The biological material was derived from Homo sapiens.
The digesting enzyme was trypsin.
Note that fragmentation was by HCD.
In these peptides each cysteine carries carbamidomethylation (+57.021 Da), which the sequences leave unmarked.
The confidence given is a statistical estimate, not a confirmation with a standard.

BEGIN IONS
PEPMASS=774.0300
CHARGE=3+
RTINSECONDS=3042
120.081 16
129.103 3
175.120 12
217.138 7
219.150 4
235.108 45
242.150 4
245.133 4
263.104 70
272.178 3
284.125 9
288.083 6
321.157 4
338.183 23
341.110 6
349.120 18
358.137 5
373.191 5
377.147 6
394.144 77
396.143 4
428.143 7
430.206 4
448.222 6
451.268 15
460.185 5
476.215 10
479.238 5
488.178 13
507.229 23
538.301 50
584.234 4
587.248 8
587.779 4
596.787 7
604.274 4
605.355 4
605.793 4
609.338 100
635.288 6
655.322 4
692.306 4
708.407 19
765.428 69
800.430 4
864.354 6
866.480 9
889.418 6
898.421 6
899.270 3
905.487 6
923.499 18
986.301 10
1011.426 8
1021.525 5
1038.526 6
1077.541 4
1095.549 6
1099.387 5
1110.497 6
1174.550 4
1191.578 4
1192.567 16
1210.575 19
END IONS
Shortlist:
1) DFMIQGGDFVN(+0.98)GDGTGVASIYR (0.80)
2) DFMIQGGDFVNGDGTGVASIYR at M+1 (0.10)
Source protein: Peptidyl-prolyl cis-trans isomerase H (PPIH, O43447)
Observed mass: 2319.068 Da
Annotated peaks, assuming the first: 175.12 y1+, 338.18 y2+, 451.27 y3+, 538.30 y4+, 609.34 y5+, 708.41 y6+, 765.43 y7+, 866.48 y8+, 923.50 y9+, 1038.53 y10+, 1095.55 y11+, 1210.58 y12+, 605.79 y12++, 655.32 y13++, 263.10 b2+, 394.14 b3+, 507.23 b4+, 635.29 b5+, 692.31 b6+, 864.35 b8+, 1011.43 b9+, 1110.50 b10+, 321.16 y2-NH3+, 905.49 y9-H2O+, 1077.54 y11-H2O+, 1192.57 y12-H2O+, 596.79 y12-H2O++, 898.42 y18-H2O++, 235.11 a2+, 479.24 a4+, 217.14 internal-MI-CO, 242.15 internal-IQ, 245.13 internal-MI, 288.08 internal-N(+0.98)GD, 358.14 internal-QGGD, 373.19 internal-MIQ, 377.15 internal-GGDF, 120.08 Imm-F